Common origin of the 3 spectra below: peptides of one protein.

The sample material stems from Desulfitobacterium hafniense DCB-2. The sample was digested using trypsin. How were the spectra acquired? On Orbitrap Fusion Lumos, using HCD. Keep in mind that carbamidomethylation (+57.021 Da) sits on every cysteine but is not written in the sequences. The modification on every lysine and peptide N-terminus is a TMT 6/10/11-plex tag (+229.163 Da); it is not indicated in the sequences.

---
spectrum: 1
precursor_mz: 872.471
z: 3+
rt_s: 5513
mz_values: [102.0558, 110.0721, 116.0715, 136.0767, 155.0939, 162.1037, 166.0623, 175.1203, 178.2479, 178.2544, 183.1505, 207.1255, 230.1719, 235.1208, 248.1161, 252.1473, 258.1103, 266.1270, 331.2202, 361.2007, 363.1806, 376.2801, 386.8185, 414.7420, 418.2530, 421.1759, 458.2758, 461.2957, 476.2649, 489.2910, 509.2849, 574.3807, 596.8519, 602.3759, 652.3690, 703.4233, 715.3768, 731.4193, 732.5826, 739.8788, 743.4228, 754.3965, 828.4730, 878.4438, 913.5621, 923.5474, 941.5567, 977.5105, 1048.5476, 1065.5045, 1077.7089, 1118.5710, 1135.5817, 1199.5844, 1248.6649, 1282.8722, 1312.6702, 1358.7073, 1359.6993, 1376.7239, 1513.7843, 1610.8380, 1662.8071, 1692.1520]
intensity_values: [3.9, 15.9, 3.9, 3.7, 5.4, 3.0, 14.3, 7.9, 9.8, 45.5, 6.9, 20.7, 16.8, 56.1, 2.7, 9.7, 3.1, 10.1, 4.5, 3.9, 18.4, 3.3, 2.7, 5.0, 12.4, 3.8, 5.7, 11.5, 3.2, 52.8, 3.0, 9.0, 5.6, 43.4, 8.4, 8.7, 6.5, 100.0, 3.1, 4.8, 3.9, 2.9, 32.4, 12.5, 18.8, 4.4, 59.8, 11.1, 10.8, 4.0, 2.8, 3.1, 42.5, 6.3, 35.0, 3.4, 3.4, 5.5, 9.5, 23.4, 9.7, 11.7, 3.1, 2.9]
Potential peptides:
- TSAIEPLPHQISAVYQEM[Oxidation]LSR (0.98)
Interpreted peaks: 175.12: y1 | 1199.58: y10 | 1312.67: y11 | 331.22: b1 | 418.25: b2 | 489.29: b3 | 602.38: b4 | 731.42: b5 | 828.47: b6 | 941.56: b7 | 652.37: b10 2+ | 458.28: y4-CH4SO | 715.38: y6-CH4SO | 878.44: y7-CH4SO | 977.51: y8-CH4SO | 1048.55: y9-CH4SO | 1135.58: y10-CH4SO | 1248.66: y11-CH4SO | 1376.72: y12-CH4SO | 1513.78: y13-CH4SO | 1610.84: y14-CH4SO | 923.55: b7-H2O | 743.42: b12-H2O 2+ | 461.30: a3 | 574.38: a4 | 703.42: a5 | 913.56: a7 | 207.13: internal PH-CO | 235.12: internal PH | 258.11: internal QE | 266.13: internal HQ | 363.18: internal PHQ | 421.18: internal YQE | 476.26: internal LPHQ | 102.06: imm(E) | 110.07: imm(H) | 136.08: imm(Y) | 230.17: intact tag

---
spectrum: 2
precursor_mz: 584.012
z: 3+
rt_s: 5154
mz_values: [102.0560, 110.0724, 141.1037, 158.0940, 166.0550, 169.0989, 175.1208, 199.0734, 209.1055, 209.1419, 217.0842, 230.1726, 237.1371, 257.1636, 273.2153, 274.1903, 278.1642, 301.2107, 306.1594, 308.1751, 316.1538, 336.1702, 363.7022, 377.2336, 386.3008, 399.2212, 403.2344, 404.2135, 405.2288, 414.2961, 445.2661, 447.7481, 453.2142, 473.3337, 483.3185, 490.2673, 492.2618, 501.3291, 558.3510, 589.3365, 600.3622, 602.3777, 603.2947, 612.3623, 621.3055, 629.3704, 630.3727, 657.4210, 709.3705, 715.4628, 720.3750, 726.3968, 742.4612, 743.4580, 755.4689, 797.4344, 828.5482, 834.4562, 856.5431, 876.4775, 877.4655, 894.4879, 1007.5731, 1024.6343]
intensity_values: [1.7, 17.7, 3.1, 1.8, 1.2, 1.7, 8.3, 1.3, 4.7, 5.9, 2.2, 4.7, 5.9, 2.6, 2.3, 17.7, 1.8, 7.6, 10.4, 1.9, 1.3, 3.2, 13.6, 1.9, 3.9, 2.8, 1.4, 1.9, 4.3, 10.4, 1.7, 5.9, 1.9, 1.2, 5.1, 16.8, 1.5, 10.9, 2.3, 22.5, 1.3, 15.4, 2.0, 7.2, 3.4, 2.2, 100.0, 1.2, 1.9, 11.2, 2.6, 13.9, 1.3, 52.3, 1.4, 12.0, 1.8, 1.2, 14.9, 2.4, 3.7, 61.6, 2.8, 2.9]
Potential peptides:
- AISEIIPAHVSEVR (0.99)
Interpreted peaks: 175.12: y1 | 274.19: y2 | 403.23: y3 | 490.27: y4 | 589.34: y5 | 726.40: y6 | 363.70: y6 2+ | 797.43: y7 | 399.22: y7 2+ | 894.49: y8 | 447.75: y8 2+ | 1007.57: y9 | 301.21: b1 | 414.30: b2 | 501.33: b3 | 630.37: b4 | 743.46: b5 | 856.54: b6 | 1024.63: b8 | 158.09: y1-NH3 | 257.16: y2-NH3 | 709.37: y6-NH3 | 876.48: y8-H2O | 877.47: y8-NH3 | 483.32: b3-H2O | 612.36: b4-H2O | 273.22: a1 | 386.30: a2 | 473.33: a3 | 602.38: a4 | 715.46: a5 | 828.55: a6 | 141.10: internal PA-CO | 169.10: internal PA | 199.07: internal SE-H2O | 209.11: internal AH | 209.14: internal HV-CO | 217.08: internal SE | 237.14: internal HV | 306.16: internal PAH | 308.18: internal AHV | 316.15: internal VSE | 405.23: internal PAHV | 453.21: internal HVSE | 492.26: internal PAHVS | 621.31: internal PAHVSE | 102.06: imm(E) | 110.07: imm(H) | 230.17: intact tag

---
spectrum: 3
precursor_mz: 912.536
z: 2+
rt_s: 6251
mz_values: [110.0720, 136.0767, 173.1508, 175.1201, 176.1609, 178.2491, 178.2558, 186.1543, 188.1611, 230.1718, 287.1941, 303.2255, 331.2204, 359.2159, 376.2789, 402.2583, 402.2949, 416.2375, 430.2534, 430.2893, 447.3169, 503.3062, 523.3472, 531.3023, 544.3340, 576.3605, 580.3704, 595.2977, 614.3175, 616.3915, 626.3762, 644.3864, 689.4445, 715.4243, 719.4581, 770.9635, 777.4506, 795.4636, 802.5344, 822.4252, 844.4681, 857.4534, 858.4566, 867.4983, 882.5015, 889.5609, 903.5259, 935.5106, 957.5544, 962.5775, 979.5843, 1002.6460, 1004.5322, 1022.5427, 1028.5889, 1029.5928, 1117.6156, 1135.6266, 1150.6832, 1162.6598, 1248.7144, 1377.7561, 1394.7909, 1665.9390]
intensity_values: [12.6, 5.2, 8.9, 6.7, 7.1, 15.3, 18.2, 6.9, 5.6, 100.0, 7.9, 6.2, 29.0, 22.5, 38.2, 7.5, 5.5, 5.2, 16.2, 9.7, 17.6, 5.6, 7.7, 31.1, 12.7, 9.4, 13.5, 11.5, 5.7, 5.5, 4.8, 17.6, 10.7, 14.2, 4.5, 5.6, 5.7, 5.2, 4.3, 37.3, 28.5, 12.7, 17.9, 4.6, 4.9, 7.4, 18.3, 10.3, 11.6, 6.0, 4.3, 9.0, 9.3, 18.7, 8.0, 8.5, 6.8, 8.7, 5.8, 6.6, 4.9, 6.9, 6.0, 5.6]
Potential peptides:
- TVNYDLSLLEAK (0.99)
Interpreted peaks: 376.28: y1 | 447.32: y2 | 576.36: y3 | 689.44: y4 | 802.53: y5 | 889.56: y6 | 1002.65: y7 | 1394.79: y10 | 331.22: b1 | 430.29: b2 | 544.33: b3 | 822.43: b5 | 935.51: b6 | 1022.54: b7 | 1135.63: b8 | 1248.71: b9 | 1377.76: b10 | 1004.53: b7-H2O | 1117.62: b8-H2O | 303.23: a1 | 402.29: a2 | 903.53: p-H2O 2+ | 136.08: imm(Y) | 230.17: intact tag

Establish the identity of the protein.
Helicase domain protein (Dhaf_0637, B8FV56).

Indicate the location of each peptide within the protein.
TSAIEPLPHQISAVYQEMLSR (100-120), TVNYDLSLLEAK (331-342), AISEIIPAHVSEVR (913-926).

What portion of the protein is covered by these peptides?
The coverage comes to 47 of 1168 residues, or 4%.